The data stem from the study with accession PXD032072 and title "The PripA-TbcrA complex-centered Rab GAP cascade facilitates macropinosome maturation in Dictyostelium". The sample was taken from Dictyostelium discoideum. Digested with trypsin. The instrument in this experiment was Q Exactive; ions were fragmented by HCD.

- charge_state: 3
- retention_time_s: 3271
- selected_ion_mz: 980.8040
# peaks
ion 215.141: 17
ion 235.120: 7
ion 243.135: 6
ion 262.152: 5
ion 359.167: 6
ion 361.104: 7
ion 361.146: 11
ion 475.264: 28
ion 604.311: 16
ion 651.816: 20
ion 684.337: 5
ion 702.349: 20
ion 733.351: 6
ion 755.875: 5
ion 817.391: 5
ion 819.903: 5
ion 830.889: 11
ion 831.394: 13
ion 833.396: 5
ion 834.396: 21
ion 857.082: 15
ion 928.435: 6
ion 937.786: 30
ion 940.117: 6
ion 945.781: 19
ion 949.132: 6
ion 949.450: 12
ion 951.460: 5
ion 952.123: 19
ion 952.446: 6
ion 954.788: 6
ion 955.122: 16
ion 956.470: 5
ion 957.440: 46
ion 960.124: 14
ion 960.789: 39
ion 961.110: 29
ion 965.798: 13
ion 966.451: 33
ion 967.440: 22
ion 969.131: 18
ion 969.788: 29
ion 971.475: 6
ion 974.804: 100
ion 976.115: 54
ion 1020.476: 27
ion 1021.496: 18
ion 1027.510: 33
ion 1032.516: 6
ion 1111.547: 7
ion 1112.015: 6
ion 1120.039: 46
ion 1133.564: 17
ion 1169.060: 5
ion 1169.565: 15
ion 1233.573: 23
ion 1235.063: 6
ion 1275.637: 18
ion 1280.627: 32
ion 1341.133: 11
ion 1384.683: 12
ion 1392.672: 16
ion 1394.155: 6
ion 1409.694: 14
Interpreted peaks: 262.152 (y2 +SR), 475.264 (y4 +VN), 604.311 (y5 +E), 733.351 (y6 +E), 834.396 (y7 +T), 1020.476 (y8 +W), 1133.564 (y9 +L), 1280.627 (y10 +F), 833.396 (y13++ +PHE(na)), 957.440 (y15++ +TF), 1120.039 (y18++ +PVE), 857.082 (y21+++ +SSR), 937.786 (y23+++ +LE), 243.135 (b2 +EL), 702.349 (b6), 1027.510 (b9 +PVE), 1275.637 (b11 +TF), 830.889 (b14++ +PHE(na)), 1169.060 (b19++), 1233.573 (b20++ +E), 359.167 (y3-NH3), 1341.133 (y22-NH3++), 684.337 (b6-H2O), 1111.547 (b10-NH3), 952.446 (b16-NH3++), 215.141 (a2), 974.804 (p-H2O+++), 235.120 (internal PH), 831.394 (b14++ iso1)
Peptide call: ELESSRPVETFPHEFLWTEEVNSR, carrying a sodium ion in place of a proton (+21.982 Da) at an undetermined site 90%
Source protein: PH domain-containing protein DDB_G0275795 (DDB_G0275795, Q1ZXL0)
Species: Dictyostelium discoideum
Measured neutral mass: 2939.390 Da